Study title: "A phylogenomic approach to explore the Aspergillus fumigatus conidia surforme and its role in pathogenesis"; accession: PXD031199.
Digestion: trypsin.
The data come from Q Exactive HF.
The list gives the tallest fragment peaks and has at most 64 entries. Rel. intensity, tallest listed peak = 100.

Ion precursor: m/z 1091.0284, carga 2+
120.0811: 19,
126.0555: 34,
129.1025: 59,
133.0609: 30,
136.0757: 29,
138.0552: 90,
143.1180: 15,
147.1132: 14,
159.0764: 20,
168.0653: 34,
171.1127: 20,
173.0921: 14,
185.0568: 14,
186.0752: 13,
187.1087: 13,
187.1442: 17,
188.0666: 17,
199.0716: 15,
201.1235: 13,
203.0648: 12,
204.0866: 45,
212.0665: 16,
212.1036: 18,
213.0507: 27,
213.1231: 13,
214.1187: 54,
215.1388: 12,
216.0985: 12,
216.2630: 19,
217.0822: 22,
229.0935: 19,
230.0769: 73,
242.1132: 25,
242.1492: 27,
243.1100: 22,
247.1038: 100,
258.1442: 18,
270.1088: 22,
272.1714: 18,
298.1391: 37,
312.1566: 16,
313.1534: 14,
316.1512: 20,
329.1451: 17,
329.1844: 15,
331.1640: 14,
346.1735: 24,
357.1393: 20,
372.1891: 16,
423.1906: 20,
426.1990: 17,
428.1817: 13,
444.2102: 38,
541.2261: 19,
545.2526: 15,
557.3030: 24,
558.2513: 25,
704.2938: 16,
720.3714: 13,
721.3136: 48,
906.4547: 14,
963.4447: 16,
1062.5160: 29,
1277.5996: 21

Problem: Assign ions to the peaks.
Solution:
y1 +N	133.0609
y2 +N	247.1038
y3 +V	346.1735
b2 +DS	203.0648
b3 +L	316.1512
b4 +Q	444.2102
b5 +N	558.2513
b6 +Y	721.3136
b9 +KGG	963.4447
b10 +V	1062.5160
b13 +SGA	1277.5996
y2-H2O	229.0935
y2-NH3	230.0769
y3-NH3	329.1451
b2-H2O	185.0568
b3-H2O	298.1391
b4-H2O	426.1990
b5-NH3	541.2261
b6-NH3	704.2938
internal GGV	214.1187
internal SGA	216.0985
internal GAL	242.1492
internal SAV	258.1442
internal SLQ	329.1844
internal SAVN	372.1891
Y immonium	136.0757

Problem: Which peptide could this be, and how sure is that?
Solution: DSLQNYKGGVSGALDTASAVNN, near certain

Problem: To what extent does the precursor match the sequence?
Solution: Compared with the calculated m/z (1091.0246), the error amounts to +3.5 ppm.

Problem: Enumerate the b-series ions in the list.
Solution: b2, b3, b4, b5, b6, b9, b10 and b13.

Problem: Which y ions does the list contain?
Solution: y1, y2 and y3.

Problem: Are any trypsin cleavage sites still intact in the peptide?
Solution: 1; cleavage was missed after K7.